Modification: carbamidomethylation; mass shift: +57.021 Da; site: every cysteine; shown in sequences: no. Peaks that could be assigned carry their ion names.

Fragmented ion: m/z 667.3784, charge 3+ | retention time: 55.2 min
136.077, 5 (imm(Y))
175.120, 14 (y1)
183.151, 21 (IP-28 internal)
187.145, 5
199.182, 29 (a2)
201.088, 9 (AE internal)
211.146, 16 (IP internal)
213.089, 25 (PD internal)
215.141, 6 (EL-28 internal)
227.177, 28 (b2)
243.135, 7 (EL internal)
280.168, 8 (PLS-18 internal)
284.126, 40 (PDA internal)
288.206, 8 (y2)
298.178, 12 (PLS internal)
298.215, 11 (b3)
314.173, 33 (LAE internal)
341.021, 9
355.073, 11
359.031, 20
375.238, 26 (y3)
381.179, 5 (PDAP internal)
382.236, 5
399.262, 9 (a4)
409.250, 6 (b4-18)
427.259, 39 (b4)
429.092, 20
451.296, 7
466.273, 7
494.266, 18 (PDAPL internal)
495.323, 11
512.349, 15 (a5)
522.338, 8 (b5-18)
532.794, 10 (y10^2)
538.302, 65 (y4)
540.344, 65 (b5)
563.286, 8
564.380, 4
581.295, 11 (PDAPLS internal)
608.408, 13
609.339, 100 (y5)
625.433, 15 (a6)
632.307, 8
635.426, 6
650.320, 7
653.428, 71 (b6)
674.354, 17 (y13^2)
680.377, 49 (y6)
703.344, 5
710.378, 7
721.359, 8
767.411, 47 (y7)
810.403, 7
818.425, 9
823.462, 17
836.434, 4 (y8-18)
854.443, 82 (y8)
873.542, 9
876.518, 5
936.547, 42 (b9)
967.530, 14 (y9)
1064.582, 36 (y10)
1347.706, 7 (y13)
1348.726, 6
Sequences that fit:
1. LLAELIPDAPLSSAAYSIR	almost certain
Monoisotopic mass: 1999.0990 Da
Explained intensity: 83%
Backbone bonds with an ion: 15 of 18
Observed mass: 1999.113 Da
Order not shown by the fragments: P7-A9

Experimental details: The sample derives from Homo sapiens. The peptide ions were fragmented by HCD.